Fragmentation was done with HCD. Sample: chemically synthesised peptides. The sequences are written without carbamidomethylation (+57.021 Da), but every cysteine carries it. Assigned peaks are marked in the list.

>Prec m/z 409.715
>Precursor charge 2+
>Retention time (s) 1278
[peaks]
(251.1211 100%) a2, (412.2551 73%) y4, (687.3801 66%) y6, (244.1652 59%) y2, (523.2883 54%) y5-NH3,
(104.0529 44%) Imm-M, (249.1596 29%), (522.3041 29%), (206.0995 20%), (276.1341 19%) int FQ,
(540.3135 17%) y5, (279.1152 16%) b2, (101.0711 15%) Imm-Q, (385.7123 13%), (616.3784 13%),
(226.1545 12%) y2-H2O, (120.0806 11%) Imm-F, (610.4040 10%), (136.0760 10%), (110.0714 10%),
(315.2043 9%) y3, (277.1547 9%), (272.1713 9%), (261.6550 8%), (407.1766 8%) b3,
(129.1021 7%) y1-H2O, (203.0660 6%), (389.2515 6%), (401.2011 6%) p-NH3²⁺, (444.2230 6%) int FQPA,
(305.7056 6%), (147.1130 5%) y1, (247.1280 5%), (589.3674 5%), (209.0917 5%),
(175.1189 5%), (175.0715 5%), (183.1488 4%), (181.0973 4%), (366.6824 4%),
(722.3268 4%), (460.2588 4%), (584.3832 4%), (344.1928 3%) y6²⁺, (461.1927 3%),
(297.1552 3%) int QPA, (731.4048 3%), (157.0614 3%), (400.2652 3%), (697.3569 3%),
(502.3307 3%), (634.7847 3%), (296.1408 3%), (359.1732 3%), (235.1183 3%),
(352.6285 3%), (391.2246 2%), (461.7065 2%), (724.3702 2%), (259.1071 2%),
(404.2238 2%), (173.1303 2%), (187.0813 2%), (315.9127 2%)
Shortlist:
1. MFQPAPK, 0.99
Modified residues: none | Calculated mass: 817.4156 Da | Explained intensity: 66% | Residues the ladder does not order: none